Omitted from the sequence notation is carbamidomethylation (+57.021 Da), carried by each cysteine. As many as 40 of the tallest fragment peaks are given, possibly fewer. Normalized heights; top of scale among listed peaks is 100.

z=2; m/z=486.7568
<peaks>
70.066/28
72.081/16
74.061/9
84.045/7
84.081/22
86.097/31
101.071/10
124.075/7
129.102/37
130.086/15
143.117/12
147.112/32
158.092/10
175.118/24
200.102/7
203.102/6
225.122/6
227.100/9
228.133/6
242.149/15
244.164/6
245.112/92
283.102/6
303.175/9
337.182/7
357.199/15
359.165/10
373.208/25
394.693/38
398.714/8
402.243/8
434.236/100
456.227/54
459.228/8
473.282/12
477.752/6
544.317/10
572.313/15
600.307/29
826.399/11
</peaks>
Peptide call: SRDQIPEK (90%)
Modifications: none; Formula: C40H69N13O15; Theoretical neutral mass: 971.5036 Da; Error: -4.7 ppm; Intensity explained: 49%; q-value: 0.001; Observed mass: 971.499 Da; Order not fixed by the main ion series: S1-D3, Q4-I5, P6-E7
Fragment ions:
<peaks>
70.066/28 "immonium P"
72.081/16 "none"
74.061/9 "none"
84.045/7 "immonium E-H2O"
84.081/22 "immonium K-NH3"
86.097/31 "immonium L/I"
101.071/10 "immonium Q"
124.075/7 "none"
129.102/37 "y1-H2O"
130.086/15 "y1-NH3"
143.117/12 "none"
147.112/32 "y1"
158.092/10 "none"
175.118/24 "none"
200.102/7 "none"
203.102/6 "none"
225.122/6 "none"
227.100/9 "none"
228.133/6 "none"
242.149/15 "none"
244.164/6 "none"
245.112/92 "none"
283.102/6 "none"
303.175/9 "none"
337.182/7 "none"
357.199/15 "none"
359.165/10 "b3"
373.208/25 "y3"
394.693/38 "none"
398.714/8 "none"
402.243/8 "none"
434.236/100 "y7-H2O^2"
456.227/54 "none"
459.228/8 "none"
473.282/12 "none"
477.752/6 "parent-H2O^2"
544.317/10 "none"
572.313/15 "a5"
600.307/29 "b5"
826.399/11 "b7"
</peaks>

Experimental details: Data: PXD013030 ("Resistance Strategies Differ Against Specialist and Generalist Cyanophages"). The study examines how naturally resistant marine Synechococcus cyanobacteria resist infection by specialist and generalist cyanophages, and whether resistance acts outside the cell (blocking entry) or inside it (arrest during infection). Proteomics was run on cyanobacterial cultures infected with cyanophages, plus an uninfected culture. Experimental condition: organism: Synechococcus; treatment: cyanophage infection. Proteins were digested with trypsin. Setup: Q Exactive, HCD.